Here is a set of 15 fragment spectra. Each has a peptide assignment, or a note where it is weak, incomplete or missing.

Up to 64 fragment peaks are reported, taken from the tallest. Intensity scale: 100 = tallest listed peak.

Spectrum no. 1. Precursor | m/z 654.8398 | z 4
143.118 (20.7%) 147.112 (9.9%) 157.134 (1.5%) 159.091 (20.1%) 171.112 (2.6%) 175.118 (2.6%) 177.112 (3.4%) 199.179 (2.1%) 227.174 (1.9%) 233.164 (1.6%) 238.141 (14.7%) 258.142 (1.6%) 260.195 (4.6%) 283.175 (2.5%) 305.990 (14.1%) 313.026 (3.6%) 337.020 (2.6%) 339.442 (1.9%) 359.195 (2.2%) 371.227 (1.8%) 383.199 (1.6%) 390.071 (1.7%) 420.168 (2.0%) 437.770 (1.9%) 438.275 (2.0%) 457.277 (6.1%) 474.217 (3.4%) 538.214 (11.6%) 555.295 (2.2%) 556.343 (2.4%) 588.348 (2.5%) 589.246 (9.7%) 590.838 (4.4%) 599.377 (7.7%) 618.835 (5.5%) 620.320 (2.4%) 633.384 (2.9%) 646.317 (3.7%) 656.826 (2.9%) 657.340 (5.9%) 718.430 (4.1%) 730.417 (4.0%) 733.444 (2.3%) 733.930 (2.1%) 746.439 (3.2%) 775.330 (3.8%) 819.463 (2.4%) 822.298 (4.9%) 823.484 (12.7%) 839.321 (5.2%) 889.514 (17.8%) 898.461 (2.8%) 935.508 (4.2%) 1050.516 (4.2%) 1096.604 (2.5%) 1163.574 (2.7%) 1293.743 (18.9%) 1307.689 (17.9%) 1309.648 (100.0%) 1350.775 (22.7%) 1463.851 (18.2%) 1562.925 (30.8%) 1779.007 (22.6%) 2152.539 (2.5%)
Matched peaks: a2 (143.118), y1 (147.112), immonium W (159.091), b2 (171.112), y2-H2O (258.142), GIVT internal (371.227), y6++ (420.168), y4-CH4SO (474.217), y4 (538.214), y5-CH4SO (589.246), y6-NH3 (822.298), b15-H2O++ (823.484), y6 (839.321), b16++ (889.514), b11 (1293.743), b12 (1350.775), b13 (1463.851), b14 (1562.925)
Peptide call: GILTLK[Methyl]YPIE[Methyl]HGIVTNWDDM[Oxidation]EK (0.35); or other (0.65)

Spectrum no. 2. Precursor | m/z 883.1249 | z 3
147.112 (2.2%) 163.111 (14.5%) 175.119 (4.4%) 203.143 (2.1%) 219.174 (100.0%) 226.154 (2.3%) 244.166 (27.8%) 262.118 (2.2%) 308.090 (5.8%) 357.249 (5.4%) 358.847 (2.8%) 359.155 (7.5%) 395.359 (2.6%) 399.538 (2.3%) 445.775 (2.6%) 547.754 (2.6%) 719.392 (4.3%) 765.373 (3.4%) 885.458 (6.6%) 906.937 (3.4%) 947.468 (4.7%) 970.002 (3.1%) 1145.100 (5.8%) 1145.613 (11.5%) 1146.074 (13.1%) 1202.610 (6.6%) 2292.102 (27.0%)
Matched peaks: y1 (147.112), y2-H2O (226.154), y2 (244.166), y3 (357.249), b3 (359.155), y7++ (445.775), b10-NH3++ (547.754), y20++ (1145.100), b20++ (1146.074), b21++ (1202.610)
Peptide call: KDDPVTNLNNAFEVAEK[Methyl]YLDIPK (0.25); or KDDPVTNLNNAFEVAEKYLD[Methyl]IPK (0.05); or other (0.70)

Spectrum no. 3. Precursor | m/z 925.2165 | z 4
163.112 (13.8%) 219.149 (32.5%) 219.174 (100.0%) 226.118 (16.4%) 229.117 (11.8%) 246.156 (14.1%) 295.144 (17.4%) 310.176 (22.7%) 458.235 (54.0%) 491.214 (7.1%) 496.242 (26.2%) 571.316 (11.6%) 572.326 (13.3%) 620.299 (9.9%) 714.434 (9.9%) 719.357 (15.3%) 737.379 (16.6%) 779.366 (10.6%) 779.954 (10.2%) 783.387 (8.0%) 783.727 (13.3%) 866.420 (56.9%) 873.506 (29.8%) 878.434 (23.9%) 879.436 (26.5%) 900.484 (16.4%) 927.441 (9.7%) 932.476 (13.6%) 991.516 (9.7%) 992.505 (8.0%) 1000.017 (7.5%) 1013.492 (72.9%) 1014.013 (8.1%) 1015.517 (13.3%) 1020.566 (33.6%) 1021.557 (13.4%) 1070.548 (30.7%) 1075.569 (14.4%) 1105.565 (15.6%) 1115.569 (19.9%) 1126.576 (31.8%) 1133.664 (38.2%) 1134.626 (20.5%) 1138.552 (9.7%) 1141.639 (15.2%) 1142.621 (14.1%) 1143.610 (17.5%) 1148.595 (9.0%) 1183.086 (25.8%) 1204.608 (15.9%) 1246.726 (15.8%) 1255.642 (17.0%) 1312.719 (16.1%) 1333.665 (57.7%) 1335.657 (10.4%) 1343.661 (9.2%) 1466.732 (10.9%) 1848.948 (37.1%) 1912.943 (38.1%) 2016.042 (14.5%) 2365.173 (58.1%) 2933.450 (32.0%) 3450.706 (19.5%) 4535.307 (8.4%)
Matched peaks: a2 (219.149), y2 (310.176), b4 (491.214), y4 (496.242), y6 (737.379), y7 (866.420), y8 (1013.492), y17++ (1070.548), b9 (1075.569), y9 (1126.576), y19++ (1183.086), b10 (1204.608), y10 (1255.642), b11 (1333.665), y24++ (1466.732), y15 (1912.943), y19 (2365.173)
Peptide call: VFDEFKPLVEEPQNLIK[Methyl]QNC[Carbamidomethyl]ELFEQLGEYK (0.30); or VFDEFKPLVEEPQNLIKQNC[Carbamidomethyl]E[Methyl]LFEQLGEYK (0.10); or other (0.60)

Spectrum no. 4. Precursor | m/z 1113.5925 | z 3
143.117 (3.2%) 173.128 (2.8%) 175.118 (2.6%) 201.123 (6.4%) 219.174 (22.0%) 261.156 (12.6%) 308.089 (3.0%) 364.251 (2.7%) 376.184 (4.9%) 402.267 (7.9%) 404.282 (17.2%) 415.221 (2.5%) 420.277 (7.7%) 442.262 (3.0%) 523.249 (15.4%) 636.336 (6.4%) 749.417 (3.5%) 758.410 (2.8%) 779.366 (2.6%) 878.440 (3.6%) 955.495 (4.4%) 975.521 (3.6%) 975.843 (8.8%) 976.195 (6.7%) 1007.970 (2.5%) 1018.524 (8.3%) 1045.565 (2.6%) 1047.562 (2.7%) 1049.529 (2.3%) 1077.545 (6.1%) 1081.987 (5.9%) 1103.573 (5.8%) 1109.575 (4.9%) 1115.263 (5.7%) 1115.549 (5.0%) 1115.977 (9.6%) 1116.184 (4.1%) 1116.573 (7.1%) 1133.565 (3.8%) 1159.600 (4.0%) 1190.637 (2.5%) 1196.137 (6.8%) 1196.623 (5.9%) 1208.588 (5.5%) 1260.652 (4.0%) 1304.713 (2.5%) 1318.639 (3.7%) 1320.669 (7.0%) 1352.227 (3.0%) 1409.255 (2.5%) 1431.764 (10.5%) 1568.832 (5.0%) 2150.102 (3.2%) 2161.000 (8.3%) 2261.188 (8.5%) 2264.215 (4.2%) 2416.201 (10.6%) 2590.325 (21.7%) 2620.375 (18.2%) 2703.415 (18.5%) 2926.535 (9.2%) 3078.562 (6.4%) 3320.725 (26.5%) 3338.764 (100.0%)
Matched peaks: a2 (173.128), b2 (201.123), y2 (261.156), y3 (376.184), b4 (415.221), y4 (523.249), y5 (636.336), y6 (749.417), b17++ (1018.524), y9 (1077.545), b10 (1159.600), y10 (1190.637), y20-NH3++ (1196.137), b23++ (1352.227), y12 (1431.764), y13 (1568.832), b22 (2590.325), b23 (2703.415), b26 (3078.562), precursor (3338.764)
Peptide call: SIVDYK[Methyl]PNLDLLEQQHQLIQEALIFDNK (0.30); or SIVDYKPNLD[Methyl]LLEQQHQLIQEALIFDNK (0.10); or other (0.60)

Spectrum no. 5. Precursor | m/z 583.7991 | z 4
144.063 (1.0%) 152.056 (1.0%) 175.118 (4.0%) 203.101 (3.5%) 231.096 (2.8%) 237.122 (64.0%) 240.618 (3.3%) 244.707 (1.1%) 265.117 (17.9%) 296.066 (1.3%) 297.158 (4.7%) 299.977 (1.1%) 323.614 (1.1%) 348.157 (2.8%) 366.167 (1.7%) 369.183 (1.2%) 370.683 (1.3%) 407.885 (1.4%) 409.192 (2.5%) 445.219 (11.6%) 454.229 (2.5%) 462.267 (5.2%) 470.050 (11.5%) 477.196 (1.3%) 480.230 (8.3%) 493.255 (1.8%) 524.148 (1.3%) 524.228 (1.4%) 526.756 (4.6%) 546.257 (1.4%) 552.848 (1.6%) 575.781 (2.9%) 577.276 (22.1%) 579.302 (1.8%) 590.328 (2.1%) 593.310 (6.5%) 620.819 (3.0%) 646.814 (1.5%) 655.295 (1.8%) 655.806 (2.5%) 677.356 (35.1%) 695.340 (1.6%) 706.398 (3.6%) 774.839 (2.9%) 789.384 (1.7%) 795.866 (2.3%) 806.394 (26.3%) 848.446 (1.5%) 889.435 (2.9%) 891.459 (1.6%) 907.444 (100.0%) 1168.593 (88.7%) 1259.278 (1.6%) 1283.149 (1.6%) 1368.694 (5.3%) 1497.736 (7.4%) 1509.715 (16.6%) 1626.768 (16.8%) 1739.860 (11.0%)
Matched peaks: y1 (175.118), b4++ (240.618), b5++ (297.158), y6-H2O++ (369.183), b3 (409.192), b4 (480.230), precursor-H2O++++ (579.302), b5 (593.310), y10++ (620.819), b6 (706.398), y11 (1368.694), y12 (1497.736), y13 (1626.768), y14 (1739.860)
Peptide call: RDHALLEEQSK[Methyl]QQSNEHLR (0.25); or RDHALLEEQSKQQSNE[Methyl]HLR (0.10); or other (0.65)

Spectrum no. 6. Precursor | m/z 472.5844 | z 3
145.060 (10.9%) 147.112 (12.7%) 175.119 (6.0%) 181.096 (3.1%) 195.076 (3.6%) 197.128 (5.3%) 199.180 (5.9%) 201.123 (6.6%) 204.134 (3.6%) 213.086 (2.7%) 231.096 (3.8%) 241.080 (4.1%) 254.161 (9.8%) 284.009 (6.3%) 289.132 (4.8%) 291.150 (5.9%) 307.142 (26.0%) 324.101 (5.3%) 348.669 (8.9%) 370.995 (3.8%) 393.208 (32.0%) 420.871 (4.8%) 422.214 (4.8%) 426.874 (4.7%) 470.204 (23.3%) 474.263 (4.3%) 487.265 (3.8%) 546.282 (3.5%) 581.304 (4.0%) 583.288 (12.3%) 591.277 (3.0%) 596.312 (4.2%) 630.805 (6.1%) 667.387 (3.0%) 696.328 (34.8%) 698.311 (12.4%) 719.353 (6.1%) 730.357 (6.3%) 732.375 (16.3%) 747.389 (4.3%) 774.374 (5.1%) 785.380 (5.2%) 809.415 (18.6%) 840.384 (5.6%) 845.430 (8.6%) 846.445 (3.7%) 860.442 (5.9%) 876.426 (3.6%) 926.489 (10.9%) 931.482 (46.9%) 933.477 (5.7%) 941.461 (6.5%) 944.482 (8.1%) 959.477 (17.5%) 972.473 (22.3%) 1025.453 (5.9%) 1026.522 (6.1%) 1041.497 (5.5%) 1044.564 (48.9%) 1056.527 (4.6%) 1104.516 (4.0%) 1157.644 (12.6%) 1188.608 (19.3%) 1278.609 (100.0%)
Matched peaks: y1 (147.112), a2 (231.096), b2-H2O (241.080), y7-NH3++ (422.214), y6 (732.375), y7 (860.442), y8 (931.482), y9 (1044.564), y10 (1157.644)
Peptide call: EEILAQAK[Methyl]ENEK (0.55); or EEILAQAKE[Methyl]NEK (0.15); or EEILAQAKENE[Methyl]K (0.15)

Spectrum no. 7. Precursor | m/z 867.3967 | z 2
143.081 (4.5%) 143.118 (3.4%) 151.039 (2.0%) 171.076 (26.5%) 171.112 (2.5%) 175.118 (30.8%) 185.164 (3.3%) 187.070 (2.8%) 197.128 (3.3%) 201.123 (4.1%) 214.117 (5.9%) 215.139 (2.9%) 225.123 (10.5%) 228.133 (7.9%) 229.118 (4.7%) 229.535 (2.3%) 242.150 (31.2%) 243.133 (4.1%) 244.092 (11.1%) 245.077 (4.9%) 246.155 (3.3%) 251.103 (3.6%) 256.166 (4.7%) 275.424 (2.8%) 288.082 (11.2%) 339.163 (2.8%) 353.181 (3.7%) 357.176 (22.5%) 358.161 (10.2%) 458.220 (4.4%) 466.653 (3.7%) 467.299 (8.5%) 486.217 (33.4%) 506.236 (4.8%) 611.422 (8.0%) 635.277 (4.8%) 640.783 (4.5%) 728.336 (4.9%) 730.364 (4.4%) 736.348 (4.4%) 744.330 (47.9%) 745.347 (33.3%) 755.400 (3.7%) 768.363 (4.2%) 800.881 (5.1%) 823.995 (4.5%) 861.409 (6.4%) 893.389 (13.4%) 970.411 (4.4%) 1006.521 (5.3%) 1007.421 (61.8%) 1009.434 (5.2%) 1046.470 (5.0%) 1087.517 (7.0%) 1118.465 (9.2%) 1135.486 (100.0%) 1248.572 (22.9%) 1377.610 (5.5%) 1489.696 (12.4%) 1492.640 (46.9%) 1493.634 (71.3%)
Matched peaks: none
Peptide call: none found

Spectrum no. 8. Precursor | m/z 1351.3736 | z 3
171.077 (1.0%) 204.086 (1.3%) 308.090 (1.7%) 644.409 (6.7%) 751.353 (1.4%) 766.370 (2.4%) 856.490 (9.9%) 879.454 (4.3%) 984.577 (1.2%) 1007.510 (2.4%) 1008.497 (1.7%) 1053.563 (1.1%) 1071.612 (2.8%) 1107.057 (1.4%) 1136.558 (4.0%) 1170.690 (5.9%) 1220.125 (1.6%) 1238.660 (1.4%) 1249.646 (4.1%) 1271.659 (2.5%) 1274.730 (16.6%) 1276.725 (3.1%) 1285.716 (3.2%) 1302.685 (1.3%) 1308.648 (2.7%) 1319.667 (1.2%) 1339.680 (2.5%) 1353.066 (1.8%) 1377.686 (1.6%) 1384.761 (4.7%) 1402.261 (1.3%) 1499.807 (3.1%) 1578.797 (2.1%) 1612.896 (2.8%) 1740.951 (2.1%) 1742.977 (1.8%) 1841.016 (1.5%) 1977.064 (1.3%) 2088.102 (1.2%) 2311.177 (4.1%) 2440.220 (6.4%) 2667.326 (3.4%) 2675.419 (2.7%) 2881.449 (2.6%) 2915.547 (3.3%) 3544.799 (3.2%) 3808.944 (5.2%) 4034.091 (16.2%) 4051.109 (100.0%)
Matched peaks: y6 (644.409), b6 (766.370), y8 (856.490), b7 (879.454), y9 (984.577), b8 (1007.510), y19++ (1053.563), y10 (1071.612), b18++ (1107.057), b9 (1136.558), y11 (1170.690), y22++ (1238.660), b10 (1249.646), y12 (1285.716), y23++ (1302.685), b11 (1377.686), y13 (1384.761), y25++ (1402.261), y14 (1499.807), y28-NH3++ (1578.797), y15 (1612.896), y16 (1740.951), y18 (1977.064), y19-H2O (2088.102), b20 (2440.220), y24 (2675.419), y31 (3544.799)
Peptide call: KLHEEEIQELQAQIQEQ[Deamidated]HVQIDVDVSKPDLTAALR (0.55); or KLHEEEIQELQAQIQEQHVQIDVDVSKPDLTAALR via the M+1 peak (0.25); or KLHEEEIQELQAQIQ[Deamidated]EQHVQIDVDVSKPDLTAALR (0.10)

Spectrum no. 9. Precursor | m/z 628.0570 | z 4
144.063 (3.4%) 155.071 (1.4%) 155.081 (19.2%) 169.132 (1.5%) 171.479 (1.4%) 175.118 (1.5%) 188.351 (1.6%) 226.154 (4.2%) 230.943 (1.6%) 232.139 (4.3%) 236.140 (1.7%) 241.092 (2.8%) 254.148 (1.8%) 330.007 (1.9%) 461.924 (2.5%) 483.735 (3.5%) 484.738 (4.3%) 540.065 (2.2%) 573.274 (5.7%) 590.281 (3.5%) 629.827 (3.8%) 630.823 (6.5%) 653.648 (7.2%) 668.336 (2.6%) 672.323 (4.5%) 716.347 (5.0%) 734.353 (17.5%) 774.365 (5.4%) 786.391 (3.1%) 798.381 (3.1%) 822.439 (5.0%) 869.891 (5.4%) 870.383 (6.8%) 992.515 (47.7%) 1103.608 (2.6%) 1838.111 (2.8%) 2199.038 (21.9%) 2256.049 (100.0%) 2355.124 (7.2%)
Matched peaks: b2 (155.081), y1 (175.118), a3 (226.154), b3-H2O (236.140), b3 (254.148), y21+++ (672.323), y15++ (716.347), y8 (822.439), y10 (992.515), y23 (2199.038), y24 (2256.049), y25 (2355.124)
Peptide call: GPVGPSGP[Oxidation]P[Oxidation]GKDGTSGHP[Oxidation]GP[Oxidation]IGP[Oxidation]PGPR (0.10); or GPVGP[Oxidation]SGPP[Oxidation]GKDGTSGHP[Oxidation]GP[Oxidation]IGP[Oxidation]PGPR (0.10); or GPVGP[Oxidation]SGP[Oxidation]PGKDGTSGHP[Oxidation]GPIGP[Oxidation]P[Oxidation]GPR (0.10); or GPVGP[Oxidation]SGP[Oxidation]PGKDGTSGHP[Oxidation]GP[Oxidation]IGPP[Oxidation]GPR (0.10); or other (0.60)

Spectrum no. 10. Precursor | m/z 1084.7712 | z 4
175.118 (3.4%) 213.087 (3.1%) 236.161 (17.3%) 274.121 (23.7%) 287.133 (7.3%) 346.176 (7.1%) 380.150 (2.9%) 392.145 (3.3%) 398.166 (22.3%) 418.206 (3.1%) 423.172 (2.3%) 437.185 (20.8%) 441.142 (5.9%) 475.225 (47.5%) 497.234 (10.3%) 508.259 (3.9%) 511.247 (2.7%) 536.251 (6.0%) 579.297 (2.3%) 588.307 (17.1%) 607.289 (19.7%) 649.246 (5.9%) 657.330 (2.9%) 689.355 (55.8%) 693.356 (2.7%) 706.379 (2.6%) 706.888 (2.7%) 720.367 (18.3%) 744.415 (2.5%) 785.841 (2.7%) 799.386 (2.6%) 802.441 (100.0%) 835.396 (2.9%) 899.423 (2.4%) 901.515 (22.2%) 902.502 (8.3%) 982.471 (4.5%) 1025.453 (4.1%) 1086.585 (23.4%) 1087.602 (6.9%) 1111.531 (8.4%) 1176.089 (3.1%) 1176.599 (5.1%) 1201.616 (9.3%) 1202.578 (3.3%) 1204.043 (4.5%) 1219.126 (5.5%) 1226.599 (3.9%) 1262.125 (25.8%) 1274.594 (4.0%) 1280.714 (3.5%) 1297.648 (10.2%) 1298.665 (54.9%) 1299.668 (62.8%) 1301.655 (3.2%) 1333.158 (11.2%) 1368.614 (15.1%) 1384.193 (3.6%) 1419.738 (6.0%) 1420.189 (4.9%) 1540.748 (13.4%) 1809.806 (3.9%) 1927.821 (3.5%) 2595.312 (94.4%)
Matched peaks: y1 (175.118), PD internal (213.087), b2 (274.121), y2-NH3 (287.133), DFE internal (392.145), PDGQ internal (398.166), y3 (418.206), C[Carbamidomethyl]YV internal (423.172), b3 (437.185), y4 (475.225), PDGQV internal (497.234), a4 (508.259), b4 (536.251), a5 (579.297), y5 (588.307), b5 (607.289), y6 (689.355), y13++ (706.379), y13++ isotope (706.888), b6 (720.367), y7 (802.441), b7 (835.396), y8 (901.515), b8 (982.471), y10 (1086.585), y11 (1201.616), y23++ (1262.125), y24++ (1297.648), y12 (1298.665), y12 isotope (1299.668), y25++ (1333.158), b11 (1368.614)
Peptide call: LC[Carbamidomethyl]YVALDFENE[Methyl]MATAASSSSLEK[Methyl]SYELPDGQVITIGNER (0.25); or LC[Carbamidomethyl]YVALDFE[Methyl]NEMATAASSSSLEK[Methyl]SYELPDGQVITIGNER (0.25); or LC[Carbamidomethyl]YVALDFENE[Methyl]MATAASSSSLE[Methyl]KSYELPDGQVITIGNER (0.10); or LC[Carbamidomethyl]YVALDFENE[Methyl]MATAASSSSLEKSYE[Methyl]LPDGQVITIGNER (0.10); or other (0.30)

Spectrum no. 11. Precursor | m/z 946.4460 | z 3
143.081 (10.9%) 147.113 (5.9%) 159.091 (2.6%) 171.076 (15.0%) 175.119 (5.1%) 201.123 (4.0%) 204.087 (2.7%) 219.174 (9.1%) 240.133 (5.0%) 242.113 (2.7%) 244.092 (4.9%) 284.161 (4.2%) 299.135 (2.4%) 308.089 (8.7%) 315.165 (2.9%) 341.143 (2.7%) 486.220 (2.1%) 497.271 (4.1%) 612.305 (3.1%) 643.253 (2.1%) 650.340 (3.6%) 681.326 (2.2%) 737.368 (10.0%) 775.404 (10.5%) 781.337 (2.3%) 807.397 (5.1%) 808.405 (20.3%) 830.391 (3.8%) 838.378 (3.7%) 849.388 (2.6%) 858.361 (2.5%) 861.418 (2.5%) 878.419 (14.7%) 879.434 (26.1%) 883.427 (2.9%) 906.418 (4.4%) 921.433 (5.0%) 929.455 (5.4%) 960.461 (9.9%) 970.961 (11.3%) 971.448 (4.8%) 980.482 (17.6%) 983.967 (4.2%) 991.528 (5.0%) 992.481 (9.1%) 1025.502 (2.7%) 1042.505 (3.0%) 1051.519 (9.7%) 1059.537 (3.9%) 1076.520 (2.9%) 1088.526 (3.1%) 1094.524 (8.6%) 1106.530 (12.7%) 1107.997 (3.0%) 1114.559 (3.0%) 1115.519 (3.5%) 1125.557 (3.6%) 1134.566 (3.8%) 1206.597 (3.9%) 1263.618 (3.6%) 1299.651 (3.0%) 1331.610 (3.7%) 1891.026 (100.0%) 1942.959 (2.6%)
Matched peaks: none
Peptide call: no reliable match

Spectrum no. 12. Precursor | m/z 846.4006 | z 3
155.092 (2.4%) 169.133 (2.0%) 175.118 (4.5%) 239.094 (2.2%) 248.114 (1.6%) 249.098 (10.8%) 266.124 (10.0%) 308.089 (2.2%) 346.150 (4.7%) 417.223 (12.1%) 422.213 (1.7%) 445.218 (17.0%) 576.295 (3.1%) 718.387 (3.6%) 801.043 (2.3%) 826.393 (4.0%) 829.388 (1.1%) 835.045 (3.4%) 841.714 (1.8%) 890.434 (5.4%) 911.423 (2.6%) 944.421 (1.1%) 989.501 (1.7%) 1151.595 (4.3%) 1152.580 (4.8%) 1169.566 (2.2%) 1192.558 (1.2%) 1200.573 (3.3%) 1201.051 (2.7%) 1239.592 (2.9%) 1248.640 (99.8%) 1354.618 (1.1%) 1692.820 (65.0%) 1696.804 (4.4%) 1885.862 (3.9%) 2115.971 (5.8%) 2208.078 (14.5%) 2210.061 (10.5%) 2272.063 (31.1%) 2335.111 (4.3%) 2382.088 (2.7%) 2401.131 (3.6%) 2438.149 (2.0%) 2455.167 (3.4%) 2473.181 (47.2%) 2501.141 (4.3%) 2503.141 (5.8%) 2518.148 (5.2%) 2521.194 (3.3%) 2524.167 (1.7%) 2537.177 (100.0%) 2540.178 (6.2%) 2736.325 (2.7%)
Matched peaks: none
Peptide call: unassigned

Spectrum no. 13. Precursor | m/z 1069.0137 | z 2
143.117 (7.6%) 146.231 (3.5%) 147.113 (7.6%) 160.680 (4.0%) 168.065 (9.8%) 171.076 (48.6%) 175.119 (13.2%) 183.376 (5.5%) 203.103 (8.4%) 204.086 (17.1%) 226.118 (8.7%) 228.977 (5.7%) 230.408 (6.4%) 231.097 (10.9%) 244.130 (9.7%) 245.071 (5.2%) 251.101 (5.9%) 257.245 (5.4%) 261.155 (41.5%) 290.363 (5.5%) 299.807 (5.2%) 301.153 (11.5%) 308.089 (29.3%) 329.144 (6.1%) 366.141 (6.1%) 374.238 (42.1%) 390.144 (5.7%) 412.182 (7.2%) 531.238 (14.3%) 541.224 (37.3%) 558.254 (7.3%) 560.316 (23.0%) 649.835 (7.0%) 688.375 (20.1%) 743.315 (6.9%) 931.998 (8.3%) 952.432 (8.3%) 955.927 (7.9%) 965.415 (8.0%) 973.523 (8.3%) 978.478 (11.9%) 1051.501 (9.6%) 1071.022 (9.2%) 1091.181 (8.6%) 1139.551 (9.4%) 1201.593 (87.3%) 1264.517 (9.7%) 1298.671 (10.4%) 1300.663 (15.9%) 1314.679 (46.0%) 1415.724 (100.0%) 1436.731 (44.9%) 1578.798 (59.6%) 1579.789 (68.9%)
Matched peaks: y1 (147.113), a2 (203.103), b2 (231.097), y2-NH3 (244.130), y2 (261.155), GDGV internal (329.144), y3 (374.238), b6-H2O (541.224), y4 (560.316), y5 (688.375), y9 (1201.593), y10 (1314.679), y11 (1415.724), y12 (1578.798), y12 isotope (1579.789)
Peptide call: TEGDGVYTLNNEK[Formyl]QWINK (0.90)
Monoisotopic mass: 2136.0124 Da
Precursor error: +0.2 ppm

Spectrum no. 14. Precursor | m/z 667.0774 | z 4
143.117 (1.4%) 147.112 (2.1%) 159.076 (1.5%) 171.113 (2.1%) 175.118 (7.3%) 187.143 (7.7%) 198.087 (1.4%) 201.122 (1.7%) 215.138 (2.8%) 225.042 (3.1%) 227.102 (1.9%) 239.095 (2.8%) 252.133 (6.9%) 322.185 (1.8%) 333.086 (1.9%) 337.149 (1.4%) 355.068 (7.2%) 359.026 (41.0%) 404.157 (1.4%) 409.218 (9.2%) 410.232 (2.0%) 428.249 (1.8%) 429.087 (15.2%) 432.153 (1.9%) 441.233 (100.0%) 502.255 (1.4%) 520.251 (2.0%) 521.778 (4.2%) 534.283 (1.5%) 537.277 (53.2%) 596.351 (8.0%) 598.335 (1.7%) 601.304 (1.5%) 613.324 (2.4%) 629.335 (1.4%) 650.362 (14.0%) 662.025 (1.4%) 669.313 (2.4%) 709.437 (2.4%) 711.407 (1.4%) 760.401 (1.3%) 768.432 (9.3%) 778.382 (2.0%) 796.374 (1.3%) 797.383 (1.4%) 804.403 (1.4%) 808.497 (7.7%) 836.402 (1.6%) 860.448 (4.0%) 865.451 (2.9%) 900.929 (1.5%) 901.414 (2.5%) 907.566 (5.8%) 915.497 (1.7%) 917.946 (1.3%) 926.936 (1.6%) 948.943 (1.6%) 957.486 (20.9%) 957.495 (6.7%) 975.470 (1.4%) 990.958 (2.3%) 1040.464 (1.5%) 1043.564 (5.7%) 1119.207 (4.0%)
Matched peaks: a1 (159.076), y1 (175.118), y2 (322.185), y3 (409.218), b3 (428.249), y4-NH3 (520.251), y4 (537.277), y5 (650.362), b6-H2O (796.374), b13++ (836.402), y7 (865.451), b14++ (900.929), y15-NH3++ (917.946), b15-H2O++ (948.943)
Peptide call: [Carbamidomethyl]-EKLQEEMLQREEAENTLQSFR (0.40); or EK[Carbamidomethyl]LQEEMLQREEAENTLQSFR (0.20); or E[Carbamidomethyl]KLQEEMLQREEAENTLQSFR (0.05); or other (0.35)

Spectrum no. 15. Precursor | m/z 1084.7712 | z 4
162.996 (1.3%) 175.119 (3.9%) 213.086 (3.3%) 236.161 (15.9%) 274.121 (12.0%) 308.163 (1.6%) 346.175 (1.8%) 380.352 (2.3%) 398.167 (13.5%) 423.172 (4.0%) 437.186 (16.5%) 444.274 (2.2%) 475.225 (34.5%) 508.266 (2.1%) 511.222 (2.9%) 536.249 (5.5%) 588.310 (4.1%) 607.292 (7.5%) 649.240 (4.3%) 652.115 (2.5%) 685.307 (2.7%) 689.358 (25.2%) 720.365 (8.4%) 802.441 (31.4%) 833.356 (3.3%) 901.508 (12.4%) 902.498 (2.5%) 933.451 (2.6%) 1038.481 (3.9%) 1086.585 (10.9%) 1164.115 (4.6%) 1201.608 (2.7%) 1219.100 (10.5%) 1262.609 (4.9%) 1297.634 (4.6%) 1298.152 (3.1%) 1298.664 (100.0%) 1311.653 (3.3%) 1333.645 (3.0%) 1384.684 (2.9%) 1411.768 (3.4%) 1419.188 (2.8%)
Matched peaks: none
Peptide call: unassigned

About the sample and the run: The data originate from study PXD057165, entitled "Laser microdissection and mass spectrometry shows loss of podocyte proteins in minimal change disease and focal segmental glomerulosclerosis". The sample was obtained from Homo sapiens. Peptides were produced with trypsin as the protease. Run on Q Exactive.